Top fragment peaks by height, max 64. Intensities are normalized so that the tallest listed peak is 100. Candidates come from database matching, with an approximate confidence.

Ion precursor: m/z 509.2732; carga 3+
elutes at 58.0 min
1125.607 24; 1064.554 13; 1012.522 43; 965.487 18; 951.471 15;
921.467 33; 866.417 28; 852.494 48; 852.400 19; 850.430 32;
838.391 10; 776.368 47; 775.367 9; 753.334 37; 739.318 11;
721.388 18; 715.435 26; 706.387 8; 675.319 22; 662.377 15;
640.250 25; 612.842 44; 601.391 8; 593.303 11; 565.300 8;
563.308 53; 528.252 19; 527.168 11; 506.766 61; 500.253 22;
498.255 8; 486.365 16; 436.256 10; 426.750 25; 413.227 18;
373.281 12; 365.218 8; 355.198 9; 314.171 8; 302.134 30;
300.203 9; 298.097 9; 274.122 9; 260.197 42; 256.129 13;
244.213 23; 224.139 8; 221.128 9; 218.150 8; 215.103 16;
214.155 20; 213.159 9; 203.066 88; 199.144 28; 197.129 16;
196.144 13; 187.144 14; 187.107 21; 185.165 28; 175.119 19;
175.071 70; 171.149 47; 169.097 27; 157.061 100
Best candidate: SDVVLC[Carbamidomethyl]HNDLLLK (99%)
PTMs: carbamidomethylation on C6 | Formula: C66H112N18O21S | Monoisotopic mass: 1524.7970 Da | Precursor neutral mass: 1524.798 Da | Residues the ladder does not order: S1-D2, L12-K13
Assignments: y2 = 260.197, y3 = 373.281, y3(2+) = 187.144, y4 = 486.365, y5 = 601.391, y6 = 715.435, y7 = 852.494, y7(2+) = 426.750, y8 = 1012.522, y8(2+) = 506.766, y9 = 1125.607, y9(2+) = 563.308, y10(2+) = 612.842, y11(2+) = 662.377, b2 = 203.066, b3 = 302.134, y8-17(2+) = 498.255, a2 = 175.071, int(VV-28) = 171.149, int(VL-28) = 185.165, int(DV-28) = 187.107, int(VV) = 199.144, int(VL) = 213.159, int(DV) = 215.103, int(LC[Carbamidomethyl]) = 274.122, int(C[Carbamidomethyl]H) = 298.097, int(DVV) = 314.171, int(C[Carbamidomethyl]HND) = 527.168

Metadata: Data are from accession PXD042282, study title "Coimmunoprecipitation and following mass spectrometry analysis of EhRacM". Species sampled: Entamoeba histolytica HM-1:IMSS. Sample conditions: strain: HM-1:IMSS; material: trophozoites; genotype: empty vector (pEhEx-HA mock); treatment: DSP crosslinking; medium: BIS medium; extract: anti-HA co-immunoprecipitation eluate. Protein digestion was performed with trypsin. MS instrument: Orbitrap Fusion Lumos.